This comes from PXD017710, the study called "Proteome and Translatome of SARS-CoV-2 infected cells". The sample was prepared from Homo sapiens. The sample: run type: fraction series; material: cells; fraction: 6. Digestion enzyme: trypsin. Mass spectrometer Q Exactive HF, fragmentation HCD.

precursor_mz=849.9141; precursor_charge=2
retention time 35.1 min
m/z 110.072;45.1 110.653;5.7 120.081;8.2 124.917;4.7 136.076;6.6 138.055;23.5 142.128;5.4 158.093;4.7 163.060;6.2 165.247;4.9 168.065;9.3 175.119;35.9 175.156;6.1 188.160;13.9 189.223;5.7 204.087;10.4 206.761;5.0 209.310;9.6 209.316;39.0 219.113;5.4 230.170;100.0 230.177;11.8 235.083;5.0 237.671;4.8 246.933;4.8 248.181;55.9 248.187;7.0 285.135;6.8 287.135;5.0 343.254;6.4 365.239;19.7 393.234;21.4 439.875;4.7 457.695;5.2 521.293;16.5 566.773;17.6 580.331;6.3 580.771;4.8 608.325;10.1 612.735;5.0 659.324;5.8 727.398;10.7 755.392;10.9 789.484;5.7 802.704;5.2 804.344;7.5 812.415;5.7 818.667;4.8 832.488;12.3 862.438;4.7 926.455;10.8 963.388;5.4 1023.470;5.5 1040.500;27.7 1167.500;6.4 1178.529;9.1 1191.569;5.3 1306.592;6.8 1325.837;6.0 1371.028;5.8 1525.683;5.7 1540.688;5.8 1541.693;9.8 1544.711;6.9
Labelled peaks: 110.072 H immonium, 120.081 F immonium, 136.076 Y immonium, 158.093 y1-NH3, 175.119 y1, 230.170 tag ion, 287.135 y2-NH3, 365.239 a1, 393.234 b1, 521.293 b2, 580.331 a3, 580.771 b8-NH3^2, 608.325 b3, 659.324 y5, 727.398 a4, 755.392 b4, 812.415 b5, 926.455 b6, 1023.470 b7-NH3, 1040.500 b7, 1178.529 y10, 1306.592 y11
Peptide candidates: {"[+229.1629]-YQSFGNNHFAER": "very high"}
Matched intensity: 49% | Bond coverage: 8 of 11 | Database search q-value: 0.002 | Protein match: UDP-glucuronosyltransferase 1A6 (UGT1A6, P19224) | Position in protein: 91-102 | Measured neutral mass: 1697.814 Da | Residues the ladder does not order: H8-E11